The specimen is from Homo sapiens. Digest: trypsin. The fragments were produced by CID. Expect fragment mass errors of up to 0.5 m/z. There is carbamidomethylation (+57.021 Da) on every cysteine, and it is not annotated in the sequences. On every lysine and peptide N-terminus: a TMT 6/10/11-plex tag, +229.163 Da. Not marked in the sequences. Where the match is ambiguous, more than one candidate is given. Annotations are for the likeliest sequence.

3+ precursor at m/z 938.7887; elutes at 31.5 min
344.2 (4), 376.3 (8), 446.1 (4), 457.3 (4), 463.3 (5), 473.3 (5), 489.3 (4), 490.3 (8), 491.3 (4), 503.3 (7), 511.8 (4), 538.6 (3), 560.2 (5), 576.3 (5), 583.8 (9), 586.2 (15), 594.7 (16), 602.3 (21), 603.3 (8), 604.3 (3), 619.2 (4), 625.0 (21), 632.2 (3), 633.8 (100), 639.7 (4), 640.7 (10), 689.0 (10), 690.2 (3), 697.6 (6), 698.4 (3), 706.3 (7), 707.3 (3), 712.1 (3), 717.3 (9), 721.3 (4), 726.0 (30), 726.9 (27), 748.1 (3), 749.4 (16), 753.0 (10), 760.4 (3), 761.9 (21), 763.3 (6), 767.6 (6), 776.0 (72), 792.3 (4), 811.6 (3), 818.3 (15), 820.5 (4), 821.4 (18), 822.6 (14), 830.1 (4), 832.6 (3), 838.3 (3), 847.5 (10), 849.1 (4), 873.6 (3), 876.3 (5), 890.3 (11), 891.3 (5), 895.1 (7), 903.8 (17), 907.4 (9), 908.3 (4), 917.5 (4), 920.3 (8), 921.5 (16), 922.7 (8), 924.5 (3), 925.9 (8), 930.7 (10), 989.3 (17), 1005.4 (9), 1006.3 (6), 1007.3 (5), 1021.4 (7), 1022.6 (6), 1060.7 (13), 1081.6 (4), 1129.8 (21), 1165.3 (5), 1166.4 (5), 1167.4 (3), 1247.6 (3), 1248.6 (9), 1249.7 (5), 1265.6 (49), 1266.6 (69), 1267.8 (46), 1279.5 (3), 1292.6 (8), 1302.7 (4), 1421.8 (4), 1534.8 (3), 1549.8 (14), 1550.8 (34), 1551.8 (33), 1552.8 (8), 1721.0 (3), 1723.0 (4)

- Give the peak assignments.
  y1 376.3, y2 490.3, y3 619.2, y4 706.3, y5 821.4, y9 1265.6, y9++ 633.8, y11 1421.8, b2 489.3, b3 602.3, b5 876.3, b6 1005.4, b10++ 726.0, b11 1549.8, y2-NH3 473.3, y9-H2O 1247.6, y9-NH3 1248.6, b10-H2O++ or b10-NH3++ 717.3, b3 M+1 603.3, y4 M+1 707.3, b6 M+1 1006.3, y9-NH3 M+1 1249.7

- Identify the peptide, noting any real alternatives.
  CVICNECLDGVPFTVDSENK
Reliability: near certain

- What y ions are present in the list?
  y1, y2, y3, y4, y5, y9 and y11.

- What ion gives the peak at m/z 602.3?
  At m/z 602.3 the ion is b3, which denotes the first 3 residues (CVI), charge 1+.